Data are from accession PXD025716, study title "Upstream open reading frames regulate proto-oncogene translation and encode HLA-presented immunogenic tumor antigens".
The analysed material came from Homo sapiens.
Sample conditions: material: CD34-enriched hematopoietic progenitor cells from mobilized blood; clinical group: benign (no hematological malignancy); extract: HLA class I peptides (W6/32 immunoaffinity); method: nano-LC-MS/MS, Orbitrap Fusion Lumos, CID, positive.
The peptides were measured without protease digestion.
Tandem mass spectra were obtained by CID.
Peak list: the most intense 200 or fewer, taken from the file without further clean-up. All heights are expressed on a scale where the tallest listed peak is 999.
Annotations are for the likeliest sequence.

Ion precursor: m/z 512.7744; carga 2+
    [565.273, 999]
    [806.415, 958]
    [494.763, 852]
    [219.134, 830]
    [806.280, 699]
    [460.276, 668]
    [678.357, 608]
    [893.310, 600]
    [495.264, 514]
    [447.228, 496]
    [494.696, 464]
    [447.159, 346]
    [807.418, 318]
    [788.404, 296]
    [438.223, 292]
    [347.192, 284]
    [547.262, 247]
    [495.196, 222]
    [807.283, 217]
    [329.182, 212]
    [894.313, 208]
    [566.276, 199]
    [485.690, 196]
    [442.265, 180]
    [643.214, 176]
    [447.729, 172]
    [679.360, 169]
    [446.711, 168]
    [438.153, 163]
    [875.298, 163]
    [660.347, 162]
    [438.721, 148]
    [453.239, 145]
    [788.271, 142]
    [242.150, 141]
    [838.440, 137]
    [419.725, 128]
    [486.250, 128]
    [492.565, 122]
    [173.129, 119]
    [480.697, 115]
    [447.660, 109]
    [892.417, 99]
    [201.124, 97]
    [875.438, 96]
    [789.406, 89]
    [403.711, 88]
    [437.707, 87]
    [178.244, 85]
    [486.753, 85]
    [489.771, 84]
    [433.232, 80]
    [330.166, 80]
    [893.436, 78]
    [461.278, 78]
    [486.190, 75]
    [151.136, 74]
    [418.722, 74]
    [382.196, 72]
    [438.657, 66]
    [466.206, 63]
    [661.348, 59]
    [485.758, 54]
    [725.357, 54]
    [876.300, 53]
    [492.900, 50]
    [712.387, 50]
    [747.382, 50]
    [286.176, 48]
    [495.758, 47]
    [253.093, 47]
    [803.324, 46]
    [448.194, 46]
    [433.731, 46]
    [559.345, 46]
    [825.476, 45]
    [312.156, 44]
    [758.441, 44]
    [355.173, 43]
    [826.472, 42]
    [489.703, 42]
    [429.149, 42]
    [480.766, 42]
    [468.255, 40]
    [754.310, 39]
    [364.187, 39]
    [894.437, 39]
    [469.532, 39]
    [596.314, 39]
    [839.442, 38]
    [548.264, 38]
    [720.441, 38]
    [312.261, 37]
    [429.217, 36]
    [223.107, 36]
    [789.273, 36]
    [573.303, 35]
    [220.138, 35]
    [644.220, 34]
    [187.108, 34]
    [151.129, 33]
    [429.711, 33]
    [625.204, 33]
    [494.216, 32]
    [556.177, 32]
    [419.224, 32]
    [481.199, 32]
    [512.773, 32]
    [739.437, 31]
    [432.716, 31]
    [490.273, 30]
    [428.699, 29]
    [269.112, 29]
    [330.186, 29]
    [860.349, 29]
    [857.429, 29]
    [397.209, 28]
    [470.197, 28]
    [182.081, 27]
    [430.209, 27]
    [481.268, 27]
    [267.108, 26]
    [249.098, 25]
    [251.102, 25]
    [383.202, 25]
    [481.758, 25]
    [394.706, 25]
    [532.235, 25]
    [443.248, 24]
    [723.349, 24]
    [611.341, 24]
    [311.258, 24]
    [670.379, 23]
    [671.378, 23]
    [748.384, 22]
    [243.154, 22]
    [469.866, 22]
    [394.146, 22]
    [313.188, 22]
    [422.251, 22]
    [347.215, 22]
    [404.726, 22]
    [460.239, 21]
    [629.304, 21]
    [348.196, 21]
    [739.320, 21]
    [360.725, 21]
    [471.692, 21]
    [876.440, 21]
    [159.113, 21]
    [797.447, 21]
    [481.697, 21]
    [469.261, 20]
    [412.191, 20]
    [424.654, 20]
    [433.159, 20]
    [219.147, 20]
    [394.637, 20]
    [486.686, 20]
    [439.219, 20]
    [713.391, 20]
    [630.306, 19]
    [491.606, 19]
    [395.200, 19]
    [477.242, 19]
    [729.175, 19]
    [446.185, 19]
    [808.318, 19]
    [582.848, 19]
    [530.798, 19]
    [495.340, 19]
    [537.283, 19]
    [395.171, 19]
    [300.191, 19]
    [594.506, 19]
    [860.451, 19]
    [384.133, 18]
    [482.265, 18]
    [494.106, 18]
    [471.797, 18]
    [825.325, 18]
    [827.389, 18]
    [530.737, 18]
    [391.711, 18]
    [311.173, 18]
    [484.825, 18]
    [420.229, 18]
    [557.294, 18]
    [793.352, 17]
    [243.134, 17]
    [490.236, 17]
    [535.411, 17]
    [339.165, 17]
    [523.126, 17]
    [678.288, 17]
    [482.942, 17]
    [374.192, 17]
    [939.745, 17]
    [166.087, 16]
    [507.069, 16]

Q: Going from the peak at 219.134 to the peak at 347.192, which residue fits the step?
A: Taking the difference yields 128.058, in agreement with glutamine (Q), residue mass 128.059.

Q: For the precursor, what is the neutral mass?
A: That works out to 1023.534 Da: (m/z − 1.00728) × 2.

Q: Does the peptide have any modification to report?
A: No modifications to list.

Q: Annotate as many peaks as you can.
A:
mz,ion
219.134,y2 +SL
347.192,y3 +Q
460.276,y4 +L
559.345,y5 +V
758.441,y7 +QA
267.108,b2 +EH
395.171,b3 +Q
466.206,b4 +A
565.273,b5 +V
678.357,b6 +L
806.415,b7 +Q
403.711,b7 2+
447.228,b8 2+ +S
201.124,y2-H2O
329.182,y3-H2O
330.166,y3-NH3
442.265,y4-H2O
443.248,y4-NH3
249.098,b2-H2O
448.194,b4-H2O
547.262,b5-H2O
660.347,b6-H2O
788.404,b7-H2O
394.706,b7-H2O 2+
395.200,b7-NH3 2+
875.438,b8-H2O
438.223,b8-H2O 2+
512.773,precursor 2+
242.150,LQ internal
220.138,y2 iso1
243.154,LQ internal iso1
330.186,y3-H2O iso1
348.196,y3 iso1
438.721,b8-H2O 2+ iso1
439.219,b8-H2O 2+ iso2
447.729,b8 2+ iso1
461.278,y4 iso1
548.264,b5-H2O iso1
566.276,b5 iso1
661.348,b6-H2O iso1
679.360,b6 iso1
789.406,b7-H2O iso1
807.418,b7 iso1
876.440,b8-H2O iso1

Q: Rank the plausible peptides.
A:
  EHQAVLQSL (very high)
Probable co-eluting peptide: DHMDGSYSL (2+, m/z 512.71): b2 253.093, y3 382.196, b3 384.133, b6 643.214, b7 806.280, b8 893.310